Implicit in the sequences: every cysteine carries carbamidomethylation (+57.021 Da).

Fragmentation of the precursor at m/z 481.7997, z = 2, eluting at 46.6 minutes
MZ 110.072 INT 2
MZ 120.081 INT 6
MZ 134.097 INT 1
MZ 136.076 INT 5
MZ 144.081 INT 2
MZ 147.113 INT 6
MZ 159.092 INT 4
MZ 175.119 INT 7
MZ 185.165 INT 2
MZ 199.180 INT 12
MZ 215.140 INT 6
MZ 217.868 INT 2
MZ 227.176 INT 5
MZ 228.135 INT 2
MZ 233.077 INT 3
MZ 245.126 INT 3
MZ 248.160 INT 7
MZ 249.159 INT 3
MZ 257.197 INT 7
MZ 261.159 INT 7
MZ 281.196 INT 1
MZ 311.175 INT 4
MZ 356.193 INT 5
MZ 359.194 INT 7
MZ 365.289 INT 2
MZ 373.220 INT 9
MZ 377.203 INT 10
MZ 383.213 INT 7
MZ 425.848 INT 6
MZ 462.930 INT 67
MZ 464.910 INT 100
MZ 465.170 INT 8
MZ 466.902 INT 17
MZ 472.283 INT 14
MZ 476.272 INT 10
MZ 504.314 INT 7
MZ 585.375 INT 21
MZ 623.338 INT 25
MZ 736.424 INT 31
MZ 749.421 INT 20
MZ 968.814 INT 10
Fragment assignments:
147.113 y1 +K
248.160 y2 +T
377.203 y3 +E
476.272 y4 +V
623.338 y5 +F
736.424 y6 +I
227.176 b2 +IL
359.194 y3-H2O
199.180 a2
120.081 imm(F)
Candidate: ILIFVETK
Assignment confidence: 99%
Intensity explained: 25% | Protein's organism: Chlamydomonas reinhardtii | Precursor neutral mass: 961.585 Da | Residues the ladder does not order: none

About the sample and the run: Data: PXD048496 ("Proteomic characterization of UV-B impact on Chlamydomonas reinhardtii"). Organism(s): Chlamydomonas reinhardtii. Protease used: trypsin. Instrument of acquisition: Q Exactive HF.